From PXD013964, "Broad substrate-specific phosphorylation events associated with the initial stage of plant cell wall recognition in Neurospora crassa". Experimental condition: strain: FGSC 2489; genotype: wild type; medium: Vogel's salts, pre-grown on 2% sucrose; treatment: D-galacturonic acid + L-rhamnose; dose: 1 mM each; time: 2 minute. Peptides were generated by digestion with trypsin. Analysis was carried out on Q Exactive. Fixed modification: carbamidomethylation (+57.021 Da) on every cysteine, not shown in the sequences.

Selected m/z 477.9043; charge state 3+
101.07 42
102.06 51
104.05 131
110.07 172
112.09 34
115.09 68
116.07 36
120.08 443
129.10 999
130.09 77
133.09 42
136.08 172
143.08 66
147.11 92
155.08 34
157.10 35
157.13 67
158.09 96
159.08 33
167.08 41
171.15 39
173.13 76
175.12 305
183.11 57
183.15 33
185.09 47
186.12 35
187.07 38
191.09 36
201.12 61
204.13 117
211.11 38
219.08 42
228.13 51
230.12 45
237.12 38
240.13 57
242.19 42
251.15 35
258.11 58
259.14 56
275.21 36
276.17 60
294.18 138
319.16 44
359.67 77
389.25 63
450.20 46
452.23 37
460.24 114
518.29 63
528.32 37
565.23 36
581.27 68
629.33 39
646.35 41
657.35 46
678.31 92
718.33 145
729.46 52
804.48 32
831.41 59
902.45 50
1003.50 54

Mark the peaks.
175.12  y1 +R
452.23  y3 +NY
581.27  y4 +E
718.33  y5 +H
359.67  y5 2+
831.41  y6 +I
902.45  y7 +A
1003.50  y8 +T
158.09  y1-NH3
183.15  a2
102.06  imm(E)
104.05  imm(M)
110.07  imm(H)
112.09  imm(R-NH3)
136.08  imm(Y)

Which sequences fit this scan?
  IPSMTAIHENYR, probability 98%

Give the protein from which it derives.
DUF8004 domain-containing protein (NCU10529, V5IQC9), residues 560 to 571.